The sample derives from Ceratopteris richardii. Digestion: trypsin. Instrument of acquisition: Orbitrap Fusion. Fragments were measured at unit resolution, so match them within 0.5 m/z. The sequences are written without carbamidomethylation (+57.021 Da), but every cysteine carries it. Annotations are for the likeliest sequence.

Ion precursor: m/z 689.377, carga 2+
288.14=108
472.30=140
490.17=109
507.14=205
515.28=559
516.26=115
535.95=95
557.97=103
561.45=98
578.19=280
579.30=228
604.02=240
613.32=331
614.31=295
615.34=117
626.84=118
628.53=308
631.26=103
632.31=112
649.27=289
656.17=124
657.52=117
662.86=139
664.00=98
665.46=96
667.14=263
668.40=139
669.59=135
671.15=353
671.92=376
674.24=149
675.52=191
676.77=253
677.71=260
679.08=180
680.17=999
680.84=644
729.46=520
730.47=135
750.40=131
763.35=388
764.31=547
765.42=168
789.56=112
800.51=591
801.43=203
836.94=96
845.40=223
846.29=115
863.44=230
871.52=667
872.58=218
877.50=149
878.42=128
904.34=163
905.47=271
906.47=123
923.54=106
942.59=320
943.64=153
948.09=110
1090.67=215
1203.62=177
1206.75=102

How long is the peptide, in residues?
Number of residues: 13.

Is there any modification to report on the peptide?
No reportable modification.

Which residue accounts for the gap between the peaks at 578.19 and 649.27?
For a gap of 71.08, the match is alanine (A), with residue mass 71.04.

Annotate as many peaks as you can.
288.14 (y2), 490.17 (b5-NH3), 507.14 (b5), 515.28 (y4), 516.26 (y4 M+1), 535.95 (y10²⁺), 578.19 (b6), 628.53 (y5), 631.26 (b7-H2O), 632.31 (b7-NH3), 649.27 (b7), 680.17 (prec-H2O²⁺), 729.46 (y6), 730.47 (y6 M+1), 750.40 (b8), 800.51 (y7), 801.43 (y7 M+1), 845.40 (b9-H2O), 846.29 (b9-H2O M+1), 863.44 (b9), 871.52 (y8), 872.58 (y8 M+1), 942.59 (y9), 943.64 (y9 M+1), 1090.67 (b11), 1203.62 (b12)

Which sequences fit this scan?
GYSQAAATLNLLR
ID confidence: confident

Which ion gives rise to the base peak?
At m/z 680.17 the ion is prec-H2O²⁺, which denotes the whole peptide after loss of water.